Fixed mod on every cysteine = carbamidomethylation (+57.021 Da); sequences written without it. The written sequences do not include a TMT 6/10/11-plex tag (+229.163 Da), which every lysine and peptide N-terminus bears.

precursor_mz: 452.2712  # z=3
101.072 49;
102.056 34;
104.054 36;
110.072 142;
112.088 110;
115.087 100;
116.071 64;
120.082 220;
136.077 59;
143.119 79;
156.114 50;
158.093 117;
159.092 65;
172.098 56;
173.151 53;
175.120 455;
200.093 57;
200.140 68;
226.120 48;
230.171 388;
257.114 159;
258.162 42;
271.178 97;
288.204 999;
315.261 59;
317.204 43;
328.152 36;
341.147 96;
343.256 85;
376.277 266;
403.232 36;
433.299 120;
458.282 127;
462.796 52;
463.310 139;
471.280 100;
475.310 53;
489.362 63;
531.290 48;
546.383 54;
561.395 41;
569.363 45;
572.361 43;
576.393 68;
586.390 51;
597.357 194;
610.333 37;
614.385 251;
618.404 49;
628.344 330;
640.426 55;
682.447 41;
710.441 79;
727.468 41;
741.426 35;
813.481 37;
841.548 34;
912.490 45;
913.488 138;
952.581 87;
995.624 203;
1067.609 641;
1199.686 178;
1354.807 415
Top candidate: IDRIPQDLR
Probability: 0.99
PTMs: only the fixed ones
Formula: C56[13C]4H104N17[15N]O17
Precursor mass error: -1.0 ppm
Share of listed intensity explained: 60%
Bond coverage: 8 of 8
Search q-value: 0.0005
Species: Cupriavidus necator
Order not fixed by the main ion series: none
Peak annotations: y2 288.20 | b7 1067.61 | y1 175.12 | precursor 1354.81 | intact tag 230.17 | y5 628.34 | b3 614.39 | b3-NH3 597.36 | b2 458.28 | y1-NH3 158.09 | immonium R-NH3 112.09 | y2-NH3 271.18 | int(PQD) 341.15 | b6 952.58 | b1 343.26 | b4-NH3 710.44 | a1 315.26 | a3 586.39 | immonium Q 101.07 | y4 531.29 | int(PQ) 226.12 | b4 727.47 | y5-H2O 610.33 | y3 403.23 | y6 741.43

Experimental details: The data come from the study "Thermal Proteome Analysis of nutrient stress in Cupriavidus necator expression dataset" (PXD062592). Sample source (organism): Cupriavidus necator H16. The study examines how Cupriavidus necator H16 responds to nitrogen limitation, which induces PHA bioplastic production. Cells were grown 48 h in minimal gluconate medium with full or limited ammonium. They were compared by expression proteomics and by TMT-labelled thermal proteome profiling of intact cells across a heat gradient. Conditions of this sample: strain: H16; material: cells. The peptides result from digestion with trypsin. MS instrument: Q Exactive. The peak lists were processed by MaxQuant, which moves fragments of known charge to their 1+ m/z.